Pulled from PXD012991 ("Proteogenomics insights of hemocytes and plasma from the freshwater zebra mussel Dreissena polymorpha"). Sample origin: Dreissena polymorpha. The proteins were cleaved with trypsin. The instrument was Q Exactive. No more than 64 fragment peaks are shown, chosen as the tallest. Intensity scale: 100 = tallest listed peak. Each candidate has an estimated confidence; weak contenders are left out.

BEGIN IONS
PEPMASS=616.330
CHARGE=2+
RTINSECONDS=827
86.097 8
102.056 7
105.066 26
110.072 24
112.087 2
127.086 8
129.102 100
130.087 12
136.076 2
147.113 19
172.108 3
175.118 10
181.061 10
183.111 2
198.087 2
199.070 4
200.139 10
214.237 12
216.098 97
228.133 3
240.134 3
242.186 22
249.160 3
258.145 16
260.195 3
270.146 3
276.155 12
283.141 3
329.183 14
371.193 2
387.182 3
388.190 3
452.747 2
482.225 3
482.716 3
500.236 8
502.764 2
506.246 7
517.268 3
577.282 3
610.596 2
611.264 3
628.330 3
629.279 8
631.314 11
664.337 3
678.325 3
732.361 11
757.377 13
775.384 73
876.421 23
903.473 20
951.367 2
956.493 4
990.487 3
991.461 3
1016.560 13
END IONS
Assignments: y1 (147.11) | y2 (276.16) | y4 (506.25) | y5 (577.28) | y6 (678.33) | y7 (775.38) | y7^2 (388.19) | y8 (903.47) | y9 (1016.56) | b2 (216.10) | b3 (329.18) | b9 (956.49) | y1-H2O (129.10) | y1-NH3 (130.09) | y2-H2O (258.15) | y3-H2O (387.18) | y7-H2O (757.38) | b2-H2O (198.09) | b2-NH3 (199.07) | LK internal (242.19) | PTA internal (270.15) | PTAT internal (371.19) | PTATE internal (500.24) | PTATEE internal (629.28) | imm(L/I) (86.10) | imm(E) (102.06)
Proposed peptides: {"SQLKPTATEEK": "very high"}
Calculated mass: 1230.6456 Da
Share of listed intensity explained: 70%
Backbone bonds with an ion: 8 of 10
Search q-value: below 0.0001
Precursor neutral mass: 1230.645 Da
Order not fixed by the main ion series: S1-Q2, T8-E9